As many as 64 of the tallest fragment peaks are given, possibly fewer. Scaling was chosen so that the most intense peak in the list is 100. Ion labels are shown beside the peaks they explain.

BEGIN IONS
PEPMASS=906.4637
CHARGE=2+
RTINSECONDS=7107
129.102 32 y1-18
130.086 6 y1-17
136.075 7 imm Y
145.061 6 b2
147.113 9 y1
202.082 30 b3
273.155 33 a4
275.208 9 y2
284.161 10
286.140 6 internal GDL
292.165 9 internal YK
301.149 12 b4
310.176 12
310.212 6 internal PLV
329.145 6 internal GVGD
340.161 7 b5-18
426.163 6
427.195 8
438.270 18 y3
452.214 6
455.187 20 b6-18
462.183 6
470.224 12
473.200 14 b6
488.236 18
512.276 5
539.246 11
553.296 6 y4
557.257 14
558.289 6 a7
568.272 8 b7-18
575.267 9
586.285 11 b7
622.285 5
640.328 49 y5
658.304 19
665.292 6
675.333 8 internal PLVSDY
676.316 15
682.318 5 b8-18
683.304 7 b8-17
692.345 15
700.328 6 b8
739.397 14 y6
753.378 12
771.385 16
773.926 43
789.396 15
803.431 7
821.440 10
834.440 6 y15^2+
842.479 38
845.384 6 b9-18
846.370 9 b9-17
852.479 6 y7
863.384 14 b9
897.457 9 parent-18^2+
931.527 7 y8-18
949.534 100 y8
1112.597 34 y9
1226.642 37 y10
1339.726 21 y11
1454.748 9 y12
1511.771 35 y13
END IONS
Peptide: SGGVGDLNYPLVSDYKK
Est. probability: 99%
Calculated monoisotopic mass: 1810.9101 Da
Precursor error: +1.5 ppm
Share of listed intensity explained: 67%
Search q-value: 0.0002
Neutral mass: 1810.913 Da
Stretches of unproven order: S1-G2

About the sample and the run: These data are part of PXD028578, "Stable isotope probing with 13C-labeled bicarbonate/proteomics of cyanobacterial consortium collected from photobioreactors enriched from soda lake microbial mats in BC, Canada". The sample under study is from Phormidium sp. OSCR. The sample: material: cell pellet; treatment: 13C-bicarbonate (2% 13C); setting: stirred photobioreactor, 16:8 h light:dark. enzyme=trypsin. Run on Q Exactive, fragmented with HCD.